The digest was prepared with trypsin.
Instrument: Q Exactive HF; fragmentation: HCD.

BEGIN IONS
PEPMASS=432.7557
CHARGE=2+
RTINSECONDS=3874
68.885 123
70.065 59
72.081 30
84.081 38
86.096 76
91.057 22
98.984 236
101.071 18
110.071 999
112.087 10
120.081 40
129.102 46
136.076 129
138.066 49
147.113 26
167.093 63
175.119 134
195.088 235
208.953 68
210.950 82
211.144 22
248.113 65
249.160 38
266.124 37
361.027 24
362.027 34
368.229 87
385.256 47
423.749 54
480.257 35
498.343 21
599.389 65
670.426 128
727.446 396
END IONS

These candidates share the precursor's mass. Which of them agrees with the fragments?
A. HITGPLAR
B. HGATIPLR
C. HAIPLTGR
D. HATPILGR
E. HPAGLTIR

Candidate B. Matching the b and y ions to the spectrum gives 2 for A, 9 for B, 2 for C, 2 for D and 2 for E.

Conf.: 99%
Ion assignments: [(110.071, "immonium H"), (727.446, "y7"), (195.088, "b2"), (175.119, "y1"), (670.426, "y6"), (368.229, "y3-NH3"), (86.096, "immonium L/I"), (599.389, "y5"), (248.113, "b3-H2O"), (167.093, "a2"), (70.065, "immonium P"), (423.749, "p-H2O++"), (385.256, "y3"), (266.124, "b3"), (480.257, "b5"), (211.144, "internal IP"), (498.343, "y4"), (112.087, "immonium R-NH3")]